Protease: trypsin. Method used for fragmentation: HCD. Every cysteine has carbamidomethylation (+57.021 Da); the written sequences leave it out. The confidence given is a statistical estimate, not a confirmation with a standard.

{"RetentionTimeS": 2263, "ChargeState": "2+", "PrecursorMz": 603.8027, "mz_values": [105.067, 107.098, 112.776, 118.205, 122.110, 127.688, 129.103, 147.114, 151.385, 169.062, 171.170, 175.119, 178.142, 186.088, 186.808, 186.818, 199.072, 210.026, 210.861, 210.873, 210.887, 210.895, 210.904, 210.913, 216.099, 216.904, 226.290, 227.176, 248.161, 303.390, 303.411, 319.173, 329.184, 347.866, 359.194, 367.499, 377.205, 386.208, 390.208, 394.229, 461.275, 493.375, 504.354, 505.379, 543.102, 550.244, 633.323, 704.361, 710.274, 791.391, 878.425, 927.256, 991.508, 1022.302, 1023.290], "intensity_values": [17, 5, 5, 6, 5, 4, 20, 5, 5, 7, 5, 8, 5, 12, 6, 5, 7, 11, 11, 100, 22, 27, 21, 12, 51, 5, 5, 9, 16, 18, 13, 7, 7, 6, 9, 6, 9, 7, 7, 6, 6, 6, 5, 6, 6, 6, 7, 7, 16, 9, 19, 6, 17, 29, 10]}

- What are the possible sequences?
  1) SQLSSAGDDKAK	99%

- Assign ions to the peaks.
  - 147.114: y1
- 461.275: y4
- 633.323: y6
- 704.361: y7
- 791.391: y8
- 878.425: y9
- 991.508: y10
- 216.099: b2
- 329.184: b3
- 129.103: y1-18
- 199.072: b2-17
- 359.194: internal-LSSA

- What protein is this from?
  ATP synthase F(1) complex subunit delta, mitochondrial (ATPsyndelta, Q9W2X6), residues 128 to 139.

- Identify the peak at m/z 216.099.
  mz=216.099; ion=b2; description=the first 2 residues (SQ), charge 1+

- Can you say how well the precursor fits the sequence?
  Compared with the calculated m/z (603.8017), the error amounts to +1.7 ppm.

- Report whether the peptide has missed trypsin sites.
  1; cleavage was missed after K10.